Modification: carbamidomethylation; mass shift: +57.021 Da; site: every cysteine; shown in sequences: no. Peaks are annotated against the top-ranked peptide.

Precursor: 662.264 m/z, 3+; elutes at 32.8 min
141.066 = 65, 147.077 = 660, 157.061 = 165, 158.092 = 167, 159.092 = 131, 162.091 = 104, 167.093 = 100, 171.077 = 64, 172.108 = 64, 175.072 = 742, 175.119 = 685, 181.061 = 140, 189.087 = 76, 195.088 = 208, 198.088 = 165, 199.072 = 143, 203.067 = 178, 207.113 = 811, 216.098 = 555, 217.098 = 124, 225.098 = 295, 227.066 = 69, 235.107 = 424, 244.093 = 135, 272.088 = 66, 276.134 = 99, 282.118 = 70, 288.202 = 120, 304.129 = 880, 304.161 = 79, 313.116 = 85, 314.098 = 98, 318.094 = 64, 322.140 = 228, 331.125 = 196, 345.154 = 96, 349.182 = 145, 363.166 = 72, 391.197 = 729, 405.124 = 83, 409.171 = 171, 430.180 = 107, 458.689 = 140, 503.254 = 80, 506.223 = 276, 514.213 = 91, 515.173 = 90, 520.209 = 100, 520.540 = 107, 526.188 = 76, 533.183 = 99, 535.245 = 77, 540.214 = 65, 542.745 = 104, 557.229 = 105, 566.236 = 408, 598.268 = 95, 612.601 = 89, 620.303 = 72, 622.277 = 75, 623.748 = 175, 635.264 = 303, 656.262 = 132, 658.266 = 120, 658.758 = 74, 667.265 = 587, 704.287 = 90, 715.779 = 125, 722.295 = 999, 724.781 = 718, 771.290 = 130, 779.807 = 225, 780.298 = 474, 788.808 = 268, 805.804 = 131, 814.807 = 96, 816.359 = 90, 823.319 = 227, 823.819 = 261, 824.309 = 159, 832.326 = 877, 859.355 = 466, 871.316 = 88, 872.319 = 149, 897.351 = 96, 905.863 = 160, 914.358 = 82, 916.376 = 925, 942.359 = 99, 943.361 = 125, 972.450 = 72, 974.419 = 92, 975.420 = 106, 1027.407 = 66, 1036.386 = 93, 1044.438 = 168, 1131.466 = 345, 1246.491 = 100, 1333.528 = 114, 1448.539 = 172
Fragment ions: a2 (147.077); b2-H2O (157.061); y1-NH3 (158.092); GH-CO internal (167.093); b2 (175.072); y1 (175.119); GH internal (195.088); SQ-H2O internal (198.088); DS internal (203.067); SF-CO internal (207.113); SQ internal (216.098); SF-H2O internal (217.098); HS internal (225.098); SF internal (235.107); QD internal (244.093); GHS internal (282.118); b3-H2O (304.129); y2 (304.161); SQD-H2O internal (313.116); DSD internal (318.094); b3 (322.140); SQD internal (331.125); FSQ-H2O internal (345.154); FSQ internal (363.166); y3 (391.197); DSDS internal (405.124); b4 (409.171); y7++ (430.180); y8++ (458.689); y4 (506.223); b5-NH3 (520.209); y10-H2O++ (557.229); y10++ (566.236); y11++ (623.748); y5 (635.264); precursor-H2O+++ (656.262); y12-H2O++ (658.266); y12-NH3++ (658.758); y12++ (667.265); y6-H2O (704.287); y13-H2O++ (715.779); y6 (722.295); y13++ (724.781); y14-H2O++ (779.807); y14-NH3++ (780.298); y14++ (788.808); y15-H2O++ (823.319); y15-NH3++ (823.819); y15++ (832.326); y7 (859.355); y16-NH3++ (897.351); y16++ (905.863); y8 (916.376); y9-NH3 (1027.407); y9 (1044.438); y10 (1131.466); y11 (1246.491); y12 (1333.528)
Peptide matches:
1. SSFSQDSDSQGHSEDSER	99%
Modified residues: none
Molecular formula: C76H113N25O38
Backbone bonds with an ion: 16 of 17
Source protein: Filaggrin (FLG, P20930)
Precursor neutral mass: 1983.770 Da
Peptide ends: one end was not made by the enzyme

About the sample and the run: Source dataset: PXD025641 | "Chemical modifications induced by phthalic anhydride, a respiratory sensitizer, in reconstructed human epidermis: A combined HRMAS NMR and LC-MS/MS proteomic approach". Sample from Homo sapiens. Conditions of this sample: material: reconstructed human epidermis; treatment: phthalic anhydride (13C). The digesting enzyme was trypsin. Instrument = Q Exactive HF.